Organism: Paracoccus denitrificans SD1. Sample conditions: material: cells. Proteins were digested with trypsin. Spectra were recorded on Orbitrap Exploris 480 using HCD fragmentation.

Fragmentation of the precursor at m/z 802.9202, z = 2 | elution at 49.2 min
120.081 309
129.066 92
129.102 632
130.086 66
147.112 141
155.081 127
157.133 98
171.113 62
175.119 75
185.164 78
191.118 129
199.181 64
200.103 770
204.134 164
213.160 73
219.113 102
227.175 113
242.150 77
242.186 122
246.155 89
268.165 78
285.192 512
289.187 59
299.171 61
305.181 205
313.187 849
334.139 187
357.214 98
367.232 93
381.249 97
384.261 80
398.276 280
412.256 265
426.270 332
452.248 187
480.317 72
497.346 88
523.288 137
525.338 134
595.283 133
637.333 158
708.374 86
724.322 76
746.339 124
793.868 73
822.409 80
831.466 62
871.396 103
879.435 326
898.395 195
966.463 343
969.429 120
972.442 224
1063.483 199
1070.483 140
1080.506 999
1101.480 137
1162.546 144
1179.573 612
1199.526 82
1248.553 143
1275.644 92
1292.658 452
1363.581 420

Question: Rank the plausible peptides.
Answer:
- GAAILVNSGNANAFTGK | 99%

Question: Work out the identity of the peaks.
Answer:
| m/z | ion |
|---|---|
| 147.112 | y1 |
| 204.134 | y2 |
| 305.181 | y3 |
| 452.248 | y4 |
| 523.288 | y5 |
| 637.333 | y6 |
| 822.409 | y8 |
| 879.435 | y9 |
| 966.463 | y10 |
| 1080.506 | y11 |
| 1179.573 | y12 |
| 1292.658 | y13 |
| 129.066 | b2 |
| 200.103 | b3 |
| 313.187 | b4 |
| 426.270 | b5 |
| 525.338 | b6 |
| 129.102 | y1-H2O |
| 130.086 | y1-NH3 |
| 1063.483 | y11-NH3 |
| 1162.546 | y12-NH3 |
| 285.192 | a4 |
| 398.276 | a5 |
| 497.346 | a6 |
| 185.164 | internal LV-CO |
| 191.118 | internal AF-CO |
| 199.181 | internal IL-CO |
| 213.160 | internal LV |
| 219.113 | internal AF |
| 227.175 | internal IL |
| 120.081 | imm. F |

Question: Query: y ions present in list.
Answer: y1, y2, y3, y4, y5, y6, y8, y9, y10, y11, y12 and y13.

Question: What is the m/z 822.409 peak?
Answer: The peak at m/z 822.409 is y8: the last 8 residues (NANAFTGK), charge 1+.

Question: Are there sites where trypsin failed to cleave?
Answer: Zero.

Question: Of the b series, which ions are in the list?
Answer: b2, b3, b4, b5 and b6.